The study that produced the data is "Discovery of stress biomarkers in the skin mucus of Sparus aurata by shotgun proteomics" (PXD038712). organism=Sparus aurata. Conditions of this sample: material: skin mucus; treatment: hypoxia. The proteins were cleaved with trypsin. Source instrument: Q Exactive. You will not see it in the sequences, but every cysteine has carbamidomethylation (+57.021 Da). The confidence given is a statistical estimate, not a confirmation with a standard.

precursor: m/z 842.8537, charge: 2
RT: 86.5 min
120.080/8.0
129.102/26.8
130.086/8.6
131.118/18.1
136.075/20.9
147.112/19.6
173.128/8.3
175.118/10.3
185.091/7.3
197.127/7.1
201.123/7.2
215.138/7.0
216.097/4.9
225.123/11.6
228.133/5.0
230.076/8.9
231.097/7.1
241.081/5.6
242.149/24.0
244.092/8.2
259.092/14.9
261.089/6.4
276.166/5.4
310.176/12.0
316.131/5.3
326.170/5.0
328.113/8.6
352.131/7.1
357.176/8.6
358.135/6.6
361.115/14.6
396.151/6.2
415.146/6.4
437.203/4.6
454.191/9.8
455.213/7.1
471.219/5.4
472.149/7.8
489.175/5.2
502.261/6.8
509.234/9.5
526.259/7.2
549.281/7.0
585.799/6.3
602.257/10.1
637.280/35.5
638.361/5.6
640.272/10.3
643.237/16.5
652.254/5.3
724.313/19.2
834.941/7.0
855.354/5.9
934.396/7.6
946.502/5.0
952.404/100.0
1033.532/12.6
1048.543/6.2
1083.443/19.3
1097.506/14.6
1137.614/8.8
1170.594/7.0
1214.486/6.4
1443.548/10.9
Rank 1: LQDNMMPMSPDDYK
How sure: very high
Intensity explained: 63%; Bond coverage: 10 of 13; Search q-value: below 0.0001; Protein match: Signal transducer and activator of transcription (STAT1, A0A671XHP9); Protein's organism: Sparus aurata; Neutral mass: 1683.693 Da; Residues whose order the peaks leave open: L1-Q2, P10-D12
Marked peaks: y8 952.404 | y5 637.280 | y1-H2O 129.102 | b2 242.149 | immonium Y 136.075 | y1 147.112 | y9 1083.443 | y6 724.313 | int(PMSPDD) 643.237 | int(DNM) 361.115 | y2 310.176 | b2-NH3 225.123 | y12 1443.548 | b5 602.257 | b4-NH3 454.191 | int(DN) 230.076 | int(PDD) 328.113 | y1-NH3 130.086 | b3 357.176 | int(QD) 244.092 | y8-H2O 934.396 | int(SP) 185.091 | int(QDN) 358.135 | y10 1214.486 | int(SPDD) 415.146 | y7 855.354 | b4 471.219 | int(PMS) 316.131 | int(QDNM) 489.175 | int(QD-CO) 216.097